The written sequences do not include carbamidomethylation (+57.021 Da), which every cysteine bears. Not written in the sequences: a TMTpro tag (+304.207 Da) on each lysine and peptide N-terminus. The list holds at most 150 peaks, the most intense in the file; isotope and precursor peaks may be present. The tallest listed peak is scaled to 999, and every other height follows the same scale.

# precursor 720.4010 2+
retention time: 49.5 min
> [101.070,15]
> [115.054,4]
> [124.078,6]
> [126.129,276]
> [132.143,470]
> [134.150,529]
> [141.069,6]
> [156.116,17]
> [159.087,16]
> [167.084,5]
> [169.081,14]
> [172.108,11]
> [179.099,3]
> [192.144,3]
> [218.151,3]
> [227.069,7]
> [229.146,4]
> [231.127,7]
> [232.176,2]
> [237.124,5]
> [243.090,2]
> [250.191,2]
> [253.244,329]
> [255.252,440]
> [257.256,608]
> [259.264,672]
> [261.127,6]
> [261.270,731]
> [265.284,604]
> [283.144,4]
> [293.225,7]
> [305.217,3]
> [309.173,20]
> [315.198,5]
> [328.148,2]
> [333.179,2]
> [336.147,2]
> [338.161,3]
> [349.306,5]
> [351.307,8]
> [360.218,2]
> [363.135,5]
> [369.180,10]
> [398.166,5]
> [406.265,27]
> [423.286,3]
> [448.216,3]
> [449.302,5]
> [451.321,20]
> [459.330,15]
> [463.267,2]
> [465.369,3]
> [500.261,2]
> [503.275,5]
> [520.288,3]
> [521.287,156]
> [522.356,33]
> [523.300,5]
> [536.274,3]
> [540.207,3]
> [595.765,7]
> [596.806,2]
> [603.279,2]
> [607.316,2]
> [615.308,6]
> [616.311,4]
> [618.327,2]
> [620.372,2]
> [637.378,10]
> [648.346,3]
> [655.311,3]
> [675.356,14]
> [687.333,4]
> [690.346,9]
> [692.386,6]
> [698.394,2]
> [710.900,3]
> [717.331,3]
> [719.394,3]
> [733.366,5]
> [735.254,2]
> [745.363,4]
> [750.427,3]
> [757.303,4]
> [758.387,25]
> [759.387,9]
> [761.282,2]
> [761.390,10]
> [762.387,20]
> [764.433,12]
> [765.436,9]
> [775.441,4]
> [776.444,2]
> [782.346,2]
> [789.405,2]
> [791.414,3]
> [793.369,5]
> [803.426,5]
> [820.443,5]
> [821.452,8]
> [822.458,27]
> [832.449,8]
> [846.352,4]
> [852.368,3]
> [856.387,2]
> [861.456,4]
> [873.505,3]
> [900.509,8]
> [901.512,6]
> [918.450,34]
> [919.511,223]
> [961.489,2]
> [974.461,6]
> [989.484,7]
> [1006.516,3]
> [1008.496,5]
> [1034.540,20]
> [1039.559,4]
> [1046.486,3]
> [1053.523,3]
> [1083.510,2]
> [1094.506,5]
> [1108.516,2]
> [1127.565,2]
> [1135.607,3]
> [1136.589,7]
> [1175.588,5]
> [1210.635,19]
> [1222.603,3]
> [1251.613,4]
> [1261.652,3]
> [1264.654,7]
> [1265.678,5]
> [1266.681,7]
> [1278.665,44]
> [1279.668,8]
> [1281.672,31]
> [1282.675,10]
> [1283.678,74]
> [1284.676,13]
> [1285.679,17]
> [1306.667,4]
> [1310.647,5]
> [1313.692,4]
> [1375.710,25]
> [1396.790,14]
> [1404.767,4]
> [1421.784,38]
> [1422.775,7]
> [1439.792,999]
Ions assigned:
101.070: immonium Q
126.129: reporter
132.143: reporter
134.150: reporter
406.265: b1
451.321: y1
503.275: b2-H2O
521.287: b2
522.356: y2
637.378: y3
675.356: b4
803.426: b5
822.458: y5
918.450: b6
919.511: y6
961.489: a7
989.484: b7
1034.540: y7
1439.792: parent
Candidates, best first:
  TDPGQDAK (prob. 0.90)
Monoisotopic mass: 1438.7913 Da | Precursor mass error: -2.7 ppm | Matched intensity: 40% | Neutral mass: 1438.787 Da | Residues whose order the peaks leave open: none

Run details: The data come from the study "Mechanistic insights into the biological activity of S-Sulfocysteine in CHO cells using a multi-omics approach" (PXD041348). The analysed material came from Cricetulus griseus. Recorded for this sample: run type: fraction series; strain: CHO-K1 GS; material: cells; extract: tryptic peptides, high pH reversed-phase fraction; fraction: fraction 1. The enzyme used for digestion was trypsin. Instrument used: timsTOF Pro.